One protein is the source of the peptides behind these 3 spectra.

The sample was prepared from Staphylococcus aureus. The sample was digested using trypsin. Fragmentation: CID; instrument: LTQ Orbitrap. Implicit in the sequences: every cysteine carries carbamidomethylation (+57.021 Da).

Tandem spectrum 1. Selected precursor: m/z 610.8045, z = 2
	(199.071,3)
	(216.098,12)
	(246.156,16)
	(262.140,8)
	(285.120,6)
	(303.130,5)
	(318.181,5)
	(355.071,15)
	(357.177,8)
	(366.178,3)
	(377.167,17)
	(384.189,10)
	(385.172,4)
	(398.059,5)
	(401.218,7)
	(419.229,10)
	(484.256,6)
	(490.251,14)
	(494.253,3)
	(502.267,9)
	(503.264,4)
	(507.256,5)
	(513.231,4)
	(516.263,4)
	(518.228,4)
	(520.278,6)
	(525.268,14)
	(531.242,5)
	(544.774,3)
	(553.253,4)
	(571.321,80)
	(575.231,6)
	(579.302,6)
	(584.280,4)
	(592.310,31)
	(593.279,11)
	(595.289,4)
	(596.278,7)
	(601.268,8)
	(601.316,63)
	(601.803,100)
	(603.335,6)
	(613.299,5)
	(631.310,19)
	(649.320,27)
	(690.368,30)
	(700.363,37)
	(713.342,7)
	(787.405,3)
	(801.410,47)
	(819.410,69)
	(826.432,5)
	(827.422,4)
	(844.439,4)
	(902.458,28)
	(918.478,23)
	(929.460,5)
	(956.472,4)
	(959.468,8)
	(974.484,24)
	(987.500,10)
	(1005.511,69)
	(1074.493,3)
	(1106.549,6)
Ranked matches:
#1 TNSVESLLDDK (confident, 99%)
Ion assignments:
199.071,b2-NH3
216.098,b2
262.140,y2
285.120,b3-H2O
303.130,b3
377.167,y3
384.189,b4-H2O
385.172,b4-NH3
490.251,y4
494.253,y9-H2O++
503.264,y9++
513.231,b5-H2O
531.242,b5
601.803,p-H2O++
603.335,y5
690.368,y6
713.342,b7-H2O
819.410,y7
826.432,b8-H2O
827.422,b8-NH3
844.439,b8
918.478,y8
959.468,b9
987.500,y9-H2O
1005.511,y9
1074.493,b10

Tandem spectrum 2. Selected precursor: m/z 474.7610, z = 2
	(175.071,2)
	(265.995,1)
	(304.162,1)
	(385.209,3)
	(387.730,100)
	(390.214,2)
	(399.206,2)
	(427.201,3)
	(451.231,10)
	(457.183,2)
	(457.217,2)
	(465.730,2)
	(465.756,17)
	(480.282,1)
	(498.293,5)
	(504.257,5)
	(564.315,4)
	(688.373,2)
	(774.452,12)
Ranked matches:
#1 SSPLIFER (confident, 99%)
Ion assignments:
175.071,b2
304.162,y2
385.209,b4
387.730,y6++
451.231,y3
465.756,p-H2O++
480.282,b5-H2O
498.293,b5
564.315,y4
774.452,y6

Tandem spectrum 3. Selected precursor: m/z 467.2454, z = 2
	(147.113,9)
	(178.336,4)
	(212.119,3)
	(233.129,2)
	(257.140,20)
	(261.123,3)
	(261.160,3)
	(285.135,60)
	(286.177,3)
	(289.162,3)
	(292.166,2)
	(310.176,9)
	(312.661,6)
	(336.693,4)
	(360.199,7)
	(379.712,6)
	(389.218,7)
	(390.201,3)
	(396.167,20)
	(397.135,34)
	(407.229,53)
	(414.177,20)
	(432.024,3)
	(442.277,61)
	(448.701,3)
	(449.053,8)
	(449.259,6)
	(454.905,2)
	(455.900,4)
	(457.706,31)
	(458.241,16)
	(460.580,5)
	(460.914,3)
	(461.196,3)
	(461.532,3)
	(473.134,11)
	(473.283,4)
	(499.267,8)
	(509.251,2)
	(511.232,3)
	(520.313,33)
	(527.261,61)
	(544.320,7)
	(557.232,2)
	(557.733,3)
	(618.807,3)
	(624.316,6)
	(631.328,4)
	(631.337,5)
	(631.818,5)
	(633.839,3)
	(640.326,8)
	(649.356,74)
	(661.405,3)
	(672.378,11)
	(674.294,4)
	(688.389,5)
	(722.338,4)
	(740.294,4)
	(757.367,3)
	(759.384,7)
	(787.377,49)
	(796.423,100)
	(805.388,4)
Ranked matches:
#1 HFEIPYK (confident, 99%)
Ion assignments:
147.113,y1
233.129,int(PY-CO)
257.140,a2
261.123,int(PY)
285.135,b2
292.166,y2-H2O
310.176,y2
312.661,b5++
389.218,y3-H2O
390.201,y3-NH3
396.167,b3-H2O
407.229,y3
414.177,b3
458.241,p-H2O++
499.267,a4
509.251,b4-H2O
520.313,y4
527.261,b4
624.316,b5
649.356,y5
759.384,a6
787.377,b6
796.423,y6

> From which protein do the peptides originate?
Probable glycine dehydrogenase (decarboxylating) subunit 2 (gcvPB, P64219).

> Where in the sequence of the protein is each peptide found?
SSPLIFER (5-12), TNSVESLLDDK (29-39), HFEIPYK (370-376).

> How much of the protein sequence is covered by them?
Together they cover 26 out of 490 residues (5%).